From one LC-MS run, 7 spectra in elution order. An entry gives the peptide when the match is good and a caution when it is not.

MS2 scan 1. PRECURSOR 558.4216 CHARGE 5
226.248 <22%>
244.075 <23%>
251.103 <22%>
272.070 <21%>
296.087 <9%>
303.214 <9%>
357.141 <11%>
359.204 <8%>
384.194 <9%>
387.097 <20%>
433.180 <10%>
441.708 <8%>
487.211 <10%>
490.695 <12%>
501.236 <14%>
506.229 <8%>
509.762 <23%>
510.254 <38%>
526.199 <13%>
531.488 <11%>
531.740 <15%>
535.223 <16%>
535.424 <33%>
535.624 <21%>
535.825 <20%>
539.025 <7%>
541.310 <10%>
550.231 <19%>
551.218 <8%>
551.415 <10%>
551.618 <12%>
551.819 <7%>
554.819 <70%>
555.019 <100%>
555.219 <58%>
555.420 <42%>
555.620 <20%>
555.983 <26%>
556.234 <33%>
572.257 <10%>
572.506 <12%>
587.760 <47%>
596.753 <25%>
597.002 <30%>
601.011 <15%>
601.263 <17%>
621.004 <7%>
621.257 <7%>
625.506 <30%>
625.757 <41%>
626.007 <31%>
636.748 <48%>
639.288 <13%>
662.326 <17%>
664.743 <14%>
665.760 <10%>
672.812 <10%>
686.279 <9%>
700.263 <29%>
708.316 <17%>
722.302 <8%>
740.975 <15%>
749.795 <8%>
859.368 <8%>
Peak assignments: 272.070 b2-H2O, 303.214 y2, 384.194 y6-H3PO4^2, 387.097 b3-H2O, 433.180 y6^2, 441.708 y7-H3PO4^2, 490.695 y7^2, 506.229 y8-H3PO4^2, 554.819 parent-H2O^5, 555.019 parent-NH3^5, 555.219 y8^2, 587.760 y9-H3PO4^2, 636.748 y9^2, 664.743 b11-H2O^2, 672.812 y11-H3PO4^2, 686.279 y10^2, 700.263 b12-H2O^2, 740.975 y18^3, 749.795 b13-H2O^2
Call: EC(cam)DYGTHVHSC(cam)AVYEDHES(ph)EKR
Reliability: high
Calculated monoisotopic mass: 2787.0691 Da
Neutral mass: 2787.072 Da

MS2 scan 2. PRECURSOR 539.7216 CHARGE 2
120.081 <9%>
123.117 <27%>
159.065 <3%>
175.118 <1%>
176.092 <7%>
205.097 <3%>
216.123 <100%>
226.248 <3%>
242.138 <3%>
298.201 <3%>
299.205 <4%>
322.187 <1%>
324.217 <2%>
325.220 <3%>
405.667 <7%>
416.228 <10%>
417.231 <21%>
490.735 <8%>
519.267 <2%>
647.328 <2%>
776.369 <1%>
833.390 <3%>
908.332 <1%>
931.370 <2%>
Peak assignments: 120.081 F immonium, 175.118 y1, 205.097 b2, 322.187 y2, 490.735 parent-H3PO4^2, 519.267 y4-H3PO4, 647.328 y5-H3PO4, 776.369 y6-H3PO4, 833.390 y7-H3PO4, 931.370 y7
Call: FGEQQS(ph)FR
Reliability: high
Calculated monoisotopic mass: 1077.4281 Da
Neutral mass: 1077.429 Da

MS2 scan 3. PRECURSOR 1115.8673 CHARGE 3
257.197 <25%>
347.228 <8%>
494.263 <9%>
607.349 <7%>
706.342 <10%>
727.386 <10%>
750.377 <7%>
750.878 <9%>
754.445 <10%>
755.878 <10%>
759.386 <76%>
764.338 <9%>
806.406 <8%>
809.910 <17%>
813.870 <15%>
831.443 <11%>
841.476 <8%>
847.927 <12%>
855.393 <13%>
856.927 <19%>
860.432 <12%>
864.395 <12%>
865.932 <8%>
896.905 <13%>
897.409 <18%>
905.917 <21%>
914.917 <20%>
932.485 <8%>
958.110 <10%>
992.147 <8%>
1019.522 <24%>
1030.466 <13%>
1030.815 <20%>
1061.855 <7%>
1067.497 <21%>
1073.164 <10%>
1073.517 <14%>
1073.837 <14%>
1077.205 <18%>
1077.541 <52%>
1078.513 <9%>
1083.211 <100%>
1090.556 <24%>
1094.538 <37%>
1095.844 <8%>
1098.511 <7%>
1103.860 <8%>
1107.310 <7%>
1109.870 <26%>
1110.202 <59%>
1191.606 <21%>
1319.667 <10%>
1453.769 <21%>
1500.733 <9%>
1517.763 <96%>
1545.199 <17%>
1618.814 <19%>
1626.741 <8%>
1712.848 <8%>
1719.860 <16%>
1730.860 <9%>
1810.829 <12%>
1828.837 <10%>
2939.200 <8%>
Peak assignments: 257.197 b2, 347.228 y3, 494.263 y4, 607.349 y5, 727.386 y6-NH3, 750.377 y14-H2O^2, 750.878 y14-NH3^2, 754.445 b7, 759.386 y14^2, 764.338 b15^2, 809.910 y15^2, 813.870 b16^2, 831.443 y7, 841.476 b8, 855.393 b17-H2O^2, 860.432 y16^2, 864.395 b17^2, 865.932 b18-H3PO4^2, 905.917 b18-H2O^2, 914.917 b18^2, 932.485 y8, 1019.522 y9, 1030.466 y30^3, 1073.164 y31^3, 1073.517 y10-NH3, 1083.211 parent-H3PO4^3, 1090.556 y10, 1094.538 parent-CH4SO^3, 1109.870 parent-H2O^3, 1110.202 parent-NH3^3, 1191.606 y11, 1319.667 y12, 1453.769 y14-CH4SO, 1500.733 y14-NH3, 1517.763 y14, 1545.199 y30^2, 1618.814 y15, 1626.741 b16, 1719.860 y16, 1730.860 b18-H3PO4, 1810.829 b18-H2O, 1828.837 b18
Call: KKPEASLSSSSS(ph)SGNVTTPTQTASTSHLM(ox)TVK
Reliability: very low
Alternative assignments: KKPEASLSSSSSS(ph)GNVTTPTQTASTSHLM(ox)TVK, very low; KKPEASLSS(ph)SSSSGNVTTPTQTASTSHLM(ox)TVK, very low; KKPEASLSSS(ph)SSSGNVTTPTQTASTSHLM(ox)TVK, very low
Positional isomers that this scan does not fully resolve.
Neutral mass: 3344.580 Da

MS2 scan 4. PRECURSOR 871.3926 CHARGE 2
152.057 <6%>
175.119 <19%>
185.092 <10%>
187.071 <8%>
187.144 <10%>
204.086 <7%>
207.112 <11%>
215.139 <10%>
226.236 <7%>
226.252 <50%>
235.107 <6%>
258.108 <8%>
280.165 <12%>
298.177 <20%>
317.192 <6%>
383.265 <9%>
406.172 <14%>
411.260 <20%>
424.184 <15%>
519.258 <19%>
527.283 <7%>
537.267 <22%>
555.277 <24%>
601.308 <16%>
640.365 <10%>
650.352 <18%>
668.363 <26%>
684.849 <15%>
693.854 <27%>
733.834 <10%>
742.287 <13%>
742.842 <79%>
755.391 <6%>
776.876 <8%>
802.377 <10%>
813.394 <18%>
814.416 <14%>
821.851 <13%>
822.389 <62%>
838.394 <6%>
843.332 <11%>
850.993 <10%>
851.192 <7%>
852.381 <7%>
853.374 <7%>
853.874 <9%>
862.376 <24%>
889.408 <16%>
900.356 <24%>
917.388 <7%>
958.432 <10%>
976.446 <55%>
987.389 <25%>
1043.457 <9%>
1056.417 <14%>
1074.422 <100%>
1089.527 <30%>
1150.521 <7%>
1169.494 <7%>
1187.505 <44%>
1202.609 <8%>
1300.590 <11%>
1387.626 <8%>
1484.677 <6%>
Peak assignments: 175.119 y1, 185.092 int PS, 187.071 b2, 258.108 b3, 280.165 int PSL-H2O, 298.177 int PSL, 317.192 y3, 411.260 int PSLI, 424.184 b5-H2O, 527.283 a6, 537.267 b6-H2O, 555.277 b6, 640.365 a7, 650.352 b7-H2O, 668.363 b7, 693.854 y15-H3PO4^2, 733.834 y15-H2O^2, 742.287 y7, 742.842 y15^2, 755.391 b8, 802.377 y9-H3PO4, 843.332 y8, 889.408 y10-H3PO4, 900.356 y9, 976.446 y11-H3PO4, 987.389 y10, 1056.417 y11-H2O, 1074.422 y11, 1089.527 y12-H3PO4, 1169.494 y12-H2O, 1187.505 y12, 1202.609 y13-H3PO4, 1300.590 y13, 1387.626 y14, 1484.677 y15
Call: EGAPSLISSGTGNSS(ph)AAR
Reliability: low
Alternative assignments: EGAPSLISSGTGNS(ph)SAAR, very low
Positional isomers that this scan does not fully resolve.
Neutral mass: 1740.771 Da

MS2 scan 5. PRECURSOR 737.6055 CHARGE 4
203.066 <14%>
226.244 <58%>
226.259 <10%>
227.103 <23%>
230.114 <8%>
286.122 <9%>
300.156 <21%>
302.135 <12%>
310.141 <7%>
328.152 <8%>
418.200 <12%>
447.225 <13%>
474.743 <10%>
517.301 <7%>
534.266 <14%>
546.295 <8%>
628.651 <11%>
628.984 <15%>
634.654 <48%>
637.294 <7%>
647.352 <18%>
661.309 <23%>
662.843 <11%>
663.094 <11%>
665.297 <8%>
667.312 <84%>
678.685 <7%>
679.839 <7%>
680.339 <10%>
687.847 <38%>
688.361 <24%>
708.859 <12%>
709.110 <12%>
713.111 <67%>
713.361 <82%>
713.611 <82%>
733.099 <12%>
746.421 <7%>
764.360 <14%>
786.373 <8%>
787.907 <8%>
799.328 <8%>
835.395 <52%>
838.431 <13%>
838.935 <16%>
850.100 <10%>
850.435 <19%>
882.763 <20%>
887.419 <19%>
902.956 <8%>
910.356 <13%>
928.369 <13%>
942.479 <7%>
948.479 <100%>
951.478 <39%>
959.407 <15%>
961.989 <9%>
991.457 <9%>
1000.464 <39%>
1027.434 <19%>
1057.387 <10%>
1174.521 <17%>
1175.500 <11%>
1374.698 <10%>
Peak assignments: 203.066 b2, 227.103 int PE, 302.135 b3, 310.141 int PET-H2O, 328.152 int PET, 418.200 b8^2, 474.743 b9^2, 534.266 int PEHVA, 647.352 int PEHVAI, 667.312 y18^3, 679.839 b13-H2O^2, 680.339 b13-H2O^2 iso1, 687.847 y13-H3PO4^2, 713.111 parent-H3PO4^4, 713.361 parent-H3PO4^4 iso1, 713.611 parent-H3PO4^4 iso2, 733.099 parent-H2O^4, 764.360 b7, 786.373 y14^2, 787.907 y15-H3PO4^2, 835.395 b8, 838.431 y16-H3PO4^2, 838.935 y16-H3PO4^2 iso1, 882.763 y24^3, 887.419 y16^2, 902.956 y17-H3PO4^2, 948.479 b9, 951.478 y18-H3PO4^2, 991.457 y18-H2O^2, 1000.464 y18^2, 1374.698 y13-H3PO4
Call: SDVPEHVAIPETTVPKEESTGTSS(ph)NKK
Reliability: very low
Alternative assignments: SDVPEHVAIPETTVPKEESTGTS(ph)SNKK, very low; SDVPEHVAIPETTVPKEES(ph)TGTSSNKK, very low; SDVPEHVAIPETTVPKEESTGT(ph)SSNKK, very low
Positional isomers that this scan does not fully resolve.
Neutral mass: 2946.393 Da

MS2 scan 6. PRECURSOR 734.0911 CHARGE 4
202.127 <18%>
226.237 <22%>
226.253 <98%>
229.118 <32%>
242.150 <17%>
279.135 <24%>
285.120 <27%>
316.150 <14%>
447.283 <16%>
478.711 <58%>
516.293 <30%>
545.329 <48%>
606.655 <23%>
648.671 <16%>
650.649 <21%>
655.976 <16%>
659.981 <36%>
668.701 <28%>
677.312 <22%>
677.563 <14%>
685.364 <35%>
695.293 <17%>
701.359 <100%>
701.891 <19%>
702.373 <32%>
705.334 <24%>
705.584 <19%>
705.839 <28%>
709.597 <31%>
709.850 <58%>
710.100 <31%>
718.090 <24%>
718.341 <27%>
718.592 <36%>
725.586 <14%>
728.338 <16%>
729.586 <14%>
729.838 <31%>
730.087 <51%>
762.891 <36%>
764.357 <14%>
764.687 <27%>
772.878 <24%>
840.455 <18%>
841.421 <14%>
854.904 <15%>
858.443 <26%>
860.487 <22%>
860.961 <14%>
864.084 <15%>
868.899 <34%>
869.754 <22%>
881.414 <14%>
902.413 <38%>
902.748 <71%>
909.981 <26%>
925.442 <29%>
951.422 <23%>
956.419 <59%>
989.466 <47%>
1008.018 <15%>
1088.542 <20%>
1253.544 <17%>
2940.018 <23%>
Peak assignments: 229.118 b2, 316.150 b3, 478.711 y8^2, 545.329 y5, 659.981 b16^3, 695.293 b11^2, 705.334 y23^4, 705.584 y23^4 iso1, 705.839 y23^4 iso2, 709.597 parent-H3PO4^4, 709.850 parent-H3PO4^4 iso1, 710.100 parent-H3PO4^4 iso2, 718.090 parent-CH4SO^4, 718.341 parent-CH4SO^4 iso1, 718.592 parent-CH4SO^4 iso2, 729.586 parent-H2O^4, 729.838 parent-NH3^4, 730.087 parent-NH3^4 iso1, 772.878 y13^2, 858.443 y8-H3PO4, 868.899 b14^2, 902.413 y22^3, 902.748 y22^3 iso1, 925.442 b15^2, 951.422 b8, 956.419 y8, 989.466 b16^2
Call: DLSMNKFDWDHPLHLQPM(ox)S(ph)PTTVK
Reliability: high
Calculated monoisotopic mass: 2932.3289 Da
Neutral mass: 2932.335 Da

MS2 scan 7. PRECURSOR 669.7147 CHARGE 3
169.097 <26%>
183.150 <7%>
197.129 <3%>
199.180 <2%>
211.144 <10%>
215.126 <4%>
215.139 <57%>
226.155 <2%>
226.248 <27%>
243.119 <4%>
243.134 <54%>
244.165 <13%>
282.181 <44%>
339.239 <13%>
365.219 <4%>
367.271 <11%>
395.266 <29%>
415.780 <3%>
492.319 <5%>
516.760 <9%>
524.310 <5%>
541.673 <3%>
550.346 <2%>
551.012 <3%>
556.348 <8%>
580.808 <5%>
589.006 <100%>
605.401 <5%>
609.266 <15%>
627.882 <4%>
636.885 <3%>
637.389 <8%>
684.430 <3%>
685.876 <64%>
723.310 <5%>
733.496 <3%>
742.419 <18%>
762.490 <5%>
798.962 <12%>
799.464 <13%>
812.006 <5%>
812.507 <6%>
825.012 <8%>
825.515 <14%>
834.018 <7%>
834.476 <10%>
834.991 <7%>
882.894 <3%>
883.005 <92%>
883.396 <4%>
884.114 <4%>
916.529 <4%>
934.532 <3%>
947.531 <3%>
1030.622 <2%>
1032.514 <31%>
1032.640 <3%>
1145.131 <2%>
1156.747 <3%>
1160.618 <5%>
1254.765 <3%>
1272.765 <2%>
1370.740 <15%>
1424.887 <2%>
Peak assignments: 169.097 int PA, 183.150 int LP-CO, 197.129 int PV, 211.144 int LP, 215.139 a2, 226.155 y2-H2O, 243.134 b2, 244.165 y2, 282.181 int PAL, 339.239 int PIK, 395.266 int PALL, 492.319 int PALLP, 516.760 y9^2, 524.310 b5, 580.808 y10^2, 589.006 y16^3, 605.401 int PALLPI, 609.266 y5, 636.885 y12-H3PO4^2, 637.389 b6, 685.876 y12^2, 723.310 y6, 742.419 y13^2, 798.962 y14^2, 799.464 y14^2 iso1, 834.018 y16-H3PO4^2, 834.476 y15^2, 883.005 y16^2, 934.532 y9-H3PO4, 947.531 y17^2, 1032.514 y9, 1160.618 y10, 1272.765 y12-H3PO4, 1370.740 y12
Call: IEPALLPIKPVLNPTS(ph)PK
Reliability: high
Alternative assignments: IEPALLPIKPVLNPT(ph)SPK, very low
Positional isomers that this scan does not fully resolve.
Calculated monoisotopic mass: 2006.1217 Da
Neutral mass: 2006.122 Da

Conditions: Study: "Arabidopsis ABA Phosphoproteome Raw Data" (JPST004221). Taxonomy: Arabidopsis thaliana. Phosphopeptides enriched by HAMMOC (hydroxy acid-modified metal oxide chromatography); label-free quantification by data-dependent acquisition on a Q Exactive. Recorded for this sample: strain: Col-0; genotype: wild type; material: shoot; treatment: abscisic acid (ABA); dose: 50 µM; time: 90 min; extract: phosphopeptide enrichment (HAMMOC). Proteolysis was carried out with trypsin. Fragmentation by HCD; spectra measured on Q Exactive.